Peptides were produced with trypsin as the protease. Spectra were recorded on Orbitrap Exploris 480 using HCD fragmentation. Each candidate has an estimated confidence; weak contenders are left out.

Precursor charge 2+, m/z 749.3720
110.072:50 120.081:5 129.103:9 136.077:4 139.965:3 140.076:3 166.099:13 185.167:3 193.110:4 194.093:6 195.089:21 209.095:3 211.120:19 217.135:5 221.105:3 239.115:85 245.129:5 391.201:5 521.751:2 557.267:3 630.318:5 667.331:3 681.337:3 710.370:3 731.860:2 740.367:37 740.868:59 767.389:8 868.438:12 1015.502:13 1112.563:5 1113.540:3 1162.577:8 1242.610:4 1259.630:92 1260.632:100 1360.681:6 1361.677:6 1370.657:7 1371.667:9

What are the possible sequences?
HTPFFTGYRPQF
Match confidence: high

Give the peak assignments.
imm(H) at 110.072, imm(F) at 120.081, imm(Y) at 136.077, a2 at 211.120, int(PF-28) at 217.135, b2-18 at 221.105, b2 at 239.115, int(PF) at 245.129, y3 at 391.201, y10^2 at 630.318, y5 at 710.370, p-18^2 at 740.367, p-18^2 iso1 at 740.868, y6 at 767.389, y7 at 868.438, y8 at 1015.502, y9 at 1162.577, y10-17 at 1242.610, y10 at 1259.630, y10 iso1 at 1260.632, y11 at 1360.681, y11 iso1 at 1361.677

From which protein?
Elongation factor Tu (tuf, A0A4P6HN18, Solidesulfovibrio carbinolicus), residues 323 to 334.

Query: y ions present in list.
y3, y5, y6, y7, y8, y9, y10 and y11.

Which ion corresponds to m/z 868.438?
The ion observed at m/z 868.438 is y7. It represents the last 7 residues (TGYRPQF), charge 1+.

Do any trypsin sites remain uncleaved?
No site was missed.